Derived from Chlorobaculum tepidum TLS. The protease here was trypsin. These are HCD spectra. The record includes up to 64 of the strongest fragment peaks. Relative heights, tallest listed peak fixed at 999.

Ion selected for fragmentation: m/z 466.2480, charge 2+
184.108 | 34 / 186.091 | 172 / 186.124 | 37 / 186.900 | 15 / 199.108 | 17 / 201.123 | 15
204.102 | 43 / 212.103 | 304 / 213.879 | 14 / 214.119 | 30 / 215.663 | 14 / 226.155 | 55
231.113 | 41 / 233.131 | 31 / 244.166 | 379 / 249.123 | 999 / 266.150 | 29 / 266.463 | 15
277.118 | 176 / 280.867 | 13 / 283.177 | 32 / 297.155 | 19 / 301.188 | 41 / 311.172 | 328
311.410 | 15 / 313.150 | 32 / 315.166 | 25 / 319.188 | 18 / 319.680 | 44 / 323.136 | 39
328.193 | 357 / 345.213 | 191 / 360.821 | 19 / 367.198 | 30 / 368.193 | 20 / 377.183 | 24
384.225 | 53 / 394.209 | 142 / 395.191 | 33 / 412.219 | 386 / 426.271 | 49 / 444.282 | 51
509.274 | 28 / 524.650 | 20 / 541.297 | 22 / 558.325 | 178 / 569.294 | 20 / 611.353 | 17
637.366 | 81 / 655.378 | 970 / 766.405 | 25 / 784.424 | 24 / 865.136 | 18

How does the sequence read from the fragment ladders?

The precursor ion (m/z 466.2480, charge 2+) has a neutral mass of 930.481 Da.

From a start of water plus a proton (19.018), the y ions read from the C-terminal end:
y2 244.166: +225.148 = possibly K + P
y3 345.213: +101.047 = T
y4 444.282: +99.069 = V
y5 558.325: +114.043 = N
y6 655.378: +97.053 = P
y7 784.424: +129.046 = E
Final y -> MH+: 147.06 = F

That gives FEPNVT[225.148]; these steps do not settle the rest.

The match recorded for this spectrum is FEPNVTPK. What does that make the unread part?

Gap 225.148 -> PK (225.148)
The whole peptide comes to 930.481 Da, against 930.481 measured.

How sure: confident, 99%
Peak labels: 184.11 int. PN-CO; 186.12 int. NV-CO; 199.11 int. TP; 201.12 int. VT; 212.10 int. PN; 214.12 int. NV; 226.16 y2-H2O; 244.17 y2; 249.12 a2; 277.12 b2; 297.16 int. NVT-H2O; 311.17 int. PNV; 315.17 int. NVT; 319.19 y6-H2O++; 319.68 y6-NH3++; 328.19 y6++; 345.21 y3; 412.22 int. PNVT; 426.27 y4-H2O; 444.28 y4; 509.27 int. PNVTP; 541.30 y5-NH3; 558.33 y5; 637.37 y6-H2O; 655.38 y6; 766.41 y7-H2O; 784.42 y7